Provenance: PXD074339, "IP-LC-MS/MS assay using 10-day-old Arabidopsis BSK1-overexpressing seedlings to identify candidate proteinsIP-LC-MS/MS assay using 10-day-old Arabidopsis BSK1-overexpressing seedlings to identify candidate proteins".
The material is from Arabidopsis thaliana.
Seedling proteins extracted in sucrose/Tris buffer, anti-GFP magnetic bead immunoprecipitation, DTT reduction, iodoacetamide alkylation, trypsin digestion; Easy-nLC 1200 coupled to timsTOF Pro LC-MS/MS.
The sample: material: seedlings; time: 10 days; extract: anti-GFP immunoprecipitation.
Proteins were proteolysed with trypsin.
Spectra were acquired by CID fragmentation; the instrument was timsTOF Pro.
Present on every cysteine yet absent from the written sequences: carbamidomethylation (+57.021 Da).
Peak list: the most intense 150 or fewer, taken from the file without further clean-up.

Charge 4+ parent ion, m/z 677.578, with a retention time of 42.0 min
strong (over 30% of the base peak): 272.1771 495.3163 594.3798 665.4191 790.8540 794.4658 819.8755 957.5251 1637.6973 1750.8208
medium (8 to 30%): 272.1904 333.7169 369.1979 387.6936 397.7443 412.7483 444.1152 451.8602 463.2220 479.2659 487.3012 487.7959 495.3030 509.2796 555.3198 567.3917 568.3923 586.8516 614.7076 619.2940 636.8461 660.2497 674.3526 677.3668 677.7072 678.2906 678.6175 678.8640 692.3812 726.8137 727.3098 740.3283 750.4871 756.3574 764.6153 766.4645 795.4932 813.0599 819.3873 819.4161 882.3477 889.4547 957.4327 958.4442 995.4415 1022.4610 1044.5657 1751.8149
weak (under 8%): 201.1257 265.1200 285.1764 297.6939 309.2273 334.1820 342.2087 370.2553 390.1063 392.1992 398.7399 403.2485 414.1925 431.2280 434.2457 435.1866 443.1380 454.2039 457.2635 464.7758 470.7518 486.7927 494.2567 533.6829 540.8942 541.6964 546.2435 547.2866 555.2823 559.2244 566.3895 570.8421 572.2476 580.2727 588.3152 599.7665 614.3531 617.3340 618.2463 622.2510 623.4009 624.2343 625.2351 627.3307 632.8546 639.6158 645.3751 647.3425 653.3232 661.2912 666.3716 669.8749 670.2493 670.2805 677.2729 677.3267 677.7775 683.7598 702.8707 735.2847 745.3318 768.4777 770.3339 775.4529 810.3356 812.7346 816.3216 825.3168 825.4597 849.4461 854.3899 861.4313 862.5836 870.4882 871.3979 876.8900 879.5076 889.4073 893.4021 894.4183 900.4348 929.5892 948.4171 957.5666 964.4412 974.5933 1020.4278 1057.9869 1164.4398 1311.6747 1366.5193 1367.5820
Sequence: RGAPIVAEYLGGAVNCDAHHMTDPR, probability 0.99
Mods: only the fixed ones
Monoisotopic mass: 2706.2755 Da
Cleavages seen: 14 of 24
Measured neutral mass: 2706.283 Da
Order not fixed by the main ion series: R1-I5, G12-A13, N15-D17, M21-D23, P24-R25
Explained peaks:
| m/z | ion |
|---|---|
| 272.1771 | y2 |
| 619.2940 | y5 |
| 756.3574 | y6 |
| 893.4021 | y7 |
| 964.4412 | y8 |
| 451.8602 | y11³⁺ |
| 726.8137 | y12²⁺ |
| 790.8540 | y14²⁺ |
| 1637.6973 | y15 |
| 1750.8208 | y16 |
| 957.4327 | y17²⁺ |
| 495.3030 | b5 |
| 594.3798 | b6 |
| 297.6939 | b6²⁺ |
| 665.4191 | b7 |
| 794.4658 | b8 |
| 957.5251 | b9 |
| 479.2659 | b9²⁺ |
| 812.7346 | b23³⁺ |
| 369.1979 | y3-H2O |
| 810.3356 | y15-H2O²⁺ |
| 948.4171 | y17-H2O²⁺ |
| 470.7518 | b9-NH3²⁺ |
| 555.3198 | b11-H2O²⁺ |
| 766.4645 | a8 |
| 334.1820 | internal YLG |
| 463.2220 | internal VAEY |
| 727.3098 | y12²⁺ isotope |
| 1751.8149 | y16 isotope |